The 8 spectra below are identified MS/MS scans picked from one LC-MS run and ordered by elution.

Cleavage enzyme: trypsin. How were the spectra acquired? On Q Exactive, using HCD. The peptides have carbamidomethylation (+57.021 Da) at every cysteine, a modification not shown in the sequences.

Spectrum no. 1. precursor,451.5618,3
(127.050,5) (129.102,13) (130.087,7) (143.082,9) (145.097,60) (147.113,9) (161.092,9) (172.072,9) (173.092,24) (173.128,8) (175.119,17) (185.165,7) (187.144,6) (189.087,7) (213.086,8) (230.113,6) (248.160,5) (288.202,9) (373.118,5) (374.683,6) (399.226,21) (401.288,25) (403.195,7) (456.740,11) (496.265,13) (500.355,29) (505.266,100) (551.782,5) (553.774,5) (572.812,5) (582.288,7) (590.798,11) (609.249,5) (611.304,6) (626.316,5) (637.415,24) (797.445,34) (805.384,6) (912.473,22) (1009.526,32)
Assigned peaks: {"y1": 175.119, "y2": 288.202, "y3": 401.288, "y4": 500.355, "y5": 637.415, "y6": 797.445, "y6++": 399.226, "y7": 912.473, "y7++": 456.740, "y8": 1009.526, "y8++": 505.266, "y10++": 590.798, "y11++": 626.316, "b2": 173.092, "b3": 230.113, "y8-H2O++": 496.265, "y9-NH3++": 553.774, "y10-NH3++": 582.288, "a2": 145.097, "int(GN)": 172.072, "int(PD)": 213.086, "int(PDC)": 373.118, "int(PDCHV)": 609.249}
Plausible peptides:
#1 TAGNPDCHVILR [firm, 99%]
Share of listed intensity explained: 80%
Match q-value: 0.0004

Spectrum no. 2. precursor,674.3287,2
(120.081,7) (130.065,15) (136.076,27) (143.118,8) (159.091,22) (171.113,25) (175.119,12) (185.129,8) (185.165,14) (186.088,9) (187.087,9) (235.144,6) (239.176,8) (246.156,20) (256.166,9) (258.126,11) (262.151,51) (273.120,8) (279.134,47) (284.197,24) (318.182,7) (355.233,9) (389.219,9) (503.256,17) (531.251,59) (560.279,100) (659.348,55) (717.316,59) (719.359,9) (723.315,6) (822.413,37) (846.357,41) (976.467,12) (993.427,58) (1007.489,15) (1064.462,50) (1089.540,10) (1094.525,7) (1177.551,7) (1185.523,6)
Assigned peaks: {"y1": 175.119, "y2": 262.151, "y5": 531.251, "y7": 717.316, "y8": 846.357, "y9": 993.427, "y10": 1064.462, "y11": 1177.551, "b2": 171.113, "b3": 284.197, "b4": 355.233, "a2": 143.118, "int(AI)": 185.129, "int(AIA)": 256.166, "Imm-F": 120.081}
Plausible peptides:
#1 VAIAFEGEPGDSR [firm, 99%]
Share of listed intensity explained: 47%
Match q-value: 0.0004

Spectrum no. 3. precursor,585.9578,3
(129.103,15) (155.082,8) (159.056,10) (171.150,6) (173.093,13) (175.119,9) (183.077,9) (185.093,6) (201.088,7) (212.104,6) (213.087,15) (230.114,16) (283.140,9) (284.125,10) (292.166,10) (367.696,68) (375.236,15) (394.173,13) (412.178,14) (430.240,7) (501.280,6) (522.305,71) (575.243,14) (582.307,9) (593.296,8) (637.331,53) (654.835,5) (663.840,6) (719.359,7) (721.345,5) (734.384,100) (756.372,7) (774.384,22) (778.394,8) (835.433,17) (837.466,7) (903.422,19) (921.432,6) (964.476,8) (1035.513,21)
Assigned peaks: {"y1": 175.119, "y3": 375.236, "y4": 522.305, "y5": 637.331, "y6": 734.384, "y6++": 367.696, "y7": 835.433, "y8": 964.476, "y9": 1035.513, "y10++": 582.307, "y11++": 663.840, "y13++": 778.394, "b2": 201.088, "b8": 921.432, "y11-H2O++": 654.835, "y12-NH3++": 719.359, "b2-H2O": 183.077, "b3-H2O": 284.125, "b5-H2O": 575.243, "b7-H2O": 774.384, "b8-H2O": 903.422, "a2": 173.093, "int(PD-CO)": 185.093, "int(TQ-H2O)": 212.104, "int(PD)": 213.087, "int(TQ)": 230.114, "int(YK)": 292.166}
Plausible peptides:
#1 EATQYKAETPDFSIR [firm, 99%]
Share of listed intensity explained: 83%
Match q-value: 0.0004

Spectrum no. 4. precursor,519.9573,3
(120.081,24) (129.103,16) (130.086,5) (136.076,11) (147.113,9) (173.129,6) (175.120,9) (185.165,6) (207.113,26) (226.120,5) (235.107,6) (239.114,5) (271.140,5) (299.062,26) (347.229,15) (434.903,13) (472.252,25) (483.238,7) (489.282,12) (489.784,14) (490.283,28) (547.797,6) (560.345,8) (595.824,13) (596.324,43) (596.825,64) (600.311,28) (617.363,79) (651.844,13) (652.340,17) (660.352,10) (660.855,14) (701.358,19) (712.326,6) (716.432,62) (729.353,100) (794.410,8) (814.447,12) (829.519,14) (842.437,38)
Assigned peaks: {"y1": 147.113, "y3": 347.229, "y5": 560.345, "y6": 617.363, "y7": 716.432, "y8": 829.519, "b4": 472.252, "b5": 600.311, "b6": 729.353, "b7": 842.437, "y1-H2O": 129.103, "y1-NH3": 130.086, "b6-NH3": 712.326, "a6": 701.358, "a7": 814.447, "int(VGN)": 271.140}
Plausible peptides:
#1 SRLDQELVGNVSLK [firm, 99%]
Share of listed intensity explained: 53%
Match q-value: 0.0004

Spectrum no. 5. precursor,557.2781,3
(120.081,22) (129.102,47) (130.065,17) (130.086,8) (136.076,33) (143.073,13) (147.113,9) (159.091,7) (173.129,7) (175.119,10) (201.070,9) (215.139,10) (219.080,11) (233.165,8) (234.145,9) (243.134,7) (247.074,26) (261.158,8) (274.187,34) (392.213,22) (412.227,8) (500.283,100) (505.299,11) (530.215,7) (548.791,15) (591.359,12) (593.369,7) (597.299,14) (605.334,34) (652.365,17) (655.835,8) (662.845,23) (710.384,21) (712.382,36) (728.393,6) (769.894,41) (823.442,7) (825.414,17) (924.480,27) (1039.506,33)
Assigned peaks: {"y1": 175.119, "y2": 274.187, "y4": 500.283, "y6": 728.393, "y9++": 548.791, "y10++": 605.334, "y11++": 662.845, "y12++": 712.382, "y13++": 769.894, "b2": 247.074, "y5-H2O": 597.299, "y6-H2O": 710.384, "y7-H2O": 825.414, "a2": 219.080}
Plausible peptides:
#1 MDVDIPRDLDPEVR [firm, 99%]
Share of listed intensity explained: 51%
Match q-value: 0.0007

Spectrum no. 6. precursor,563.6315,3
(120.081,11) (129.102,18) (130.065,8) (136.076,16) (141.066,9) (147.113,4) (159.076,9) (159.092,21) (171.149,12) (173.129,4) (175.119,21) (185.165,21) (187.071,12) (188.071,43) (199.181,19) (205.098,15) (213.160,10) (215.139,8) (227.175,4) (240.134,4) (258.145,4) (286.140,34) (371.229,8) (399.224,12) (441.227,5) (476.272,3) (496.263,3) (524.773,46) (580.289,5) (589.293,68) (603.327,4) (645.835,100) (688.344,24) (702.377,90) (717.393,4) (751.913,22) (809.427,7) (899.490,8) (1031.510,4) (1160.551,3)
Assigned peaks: {"y1": 175.119, "y6": 688.344, "y8++": 496.263, "y9++": 524.773, "y10++": 589.293, "y11++": 645.835, "y12++": 702.377, "y13++": 751.913, "y14++": 809.427, "b2": 187.071, "b3": 286.140, "b4": 399.224, "y9-NH3": 1031.510, "y10-NH3": 1160.551, "y10-H2O++": 580.289, "a2": 159.076, "a3": 258.145, "a4": 371.229, "int(VL-CO)": 185.165, "int(LI-CO)": 199.181, "int(GF)": 205.098, "int(VL)": 213.160, "int(LI)": 227.175, "Imm-F": 120.081}
Plausible peptides:
#1 ADVLIEGFRPGVMER [firm, 99%]
Share of listed intensity explained: 76%
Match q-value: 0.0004

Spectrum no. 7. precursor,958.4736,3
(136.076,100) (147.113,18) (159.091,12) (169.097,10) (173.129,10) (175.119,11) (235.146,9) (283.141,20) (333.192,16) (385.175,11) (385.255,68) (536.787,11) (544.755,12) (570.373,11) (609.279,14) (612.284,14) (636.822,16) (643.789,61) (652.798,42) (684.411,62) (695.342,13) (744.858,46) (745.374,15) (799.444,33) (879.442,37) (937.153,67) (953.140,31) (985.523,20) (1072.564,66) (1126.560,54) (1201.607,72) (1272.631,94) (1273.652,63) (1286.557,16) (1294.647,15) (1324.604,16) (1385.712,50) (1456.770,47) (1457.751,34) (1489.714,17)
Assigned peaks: {"y1": 175.119, "y3": 385.255, "y5": 570.373, "y6": 684.411, "y7": 799.444, "y8": 985.523, "y9": 1072.564, "y9++": 536.787, "y10": 1201.607, "y11": 1272.631, "y11++": 636.822, "y12": 1385.712, "y13": 1456.770, "b9++": 544.755, "b10++": 609.279, "b11++": 652.798, "b13++": 744.858, "b11-H2O": 1286.557, "b11-H2O++": 643.789, "Imm-W": 159.091}
Plausible peptides:
#1 IADRM(ox)EENLESIALAESWDNGKPIR [firm, 99%]
Share of listed intensity explained: 57%
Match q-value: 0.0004

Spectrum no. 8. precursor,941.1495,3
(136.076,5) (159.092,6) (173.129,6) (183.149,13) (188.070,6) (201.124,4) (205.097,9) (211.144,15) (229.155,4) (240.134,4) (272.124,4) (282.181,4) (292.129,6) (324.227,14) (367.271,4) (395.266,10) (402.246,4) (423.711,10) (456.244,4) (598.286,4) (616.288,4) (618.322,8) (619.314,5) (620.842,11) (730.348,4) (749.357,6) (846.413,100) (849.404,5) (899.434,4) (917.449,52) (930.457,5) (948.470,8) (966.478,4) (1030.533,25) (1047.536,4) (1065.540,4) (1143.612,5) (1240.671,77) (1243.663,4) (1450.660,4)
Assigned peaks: {"y4": 402.246, "y6": 618.322, "y7": 749.357, "y8": 846.413, "y8++": 423.711, "y9": 917.449, "y10": 1030.533, "y11": 1143.612, "y12": 1240.671, "y12++": 620.842, "b9": 966.478, "b10": 1065.540, "y9-H2O": 899.434, "b3-H2O": 272.124, "b5-H2O": 456.244, "b6-H2O": 619.314, "b8-H2O": 849.404, "b9-H2O": 948.470, "b10-H2O": 1047.536, "b15-H2O": 1450.660, "int(SI-CO)": 173.129, "int(LP-CO)": 183.149, "int(SI)": 201.124, "int(LP)": 211.144, "int(LAP)": 282.181, "int(LPL)": 324.227, "int(PLLA)": 395.266, "Imm-Y": 136.076}
Plausible peptides:
#1 TTSIAYETVVGSDGSLPLLAPMSEVAGR [good, 90%]
Share of listed intensity explained: 87%
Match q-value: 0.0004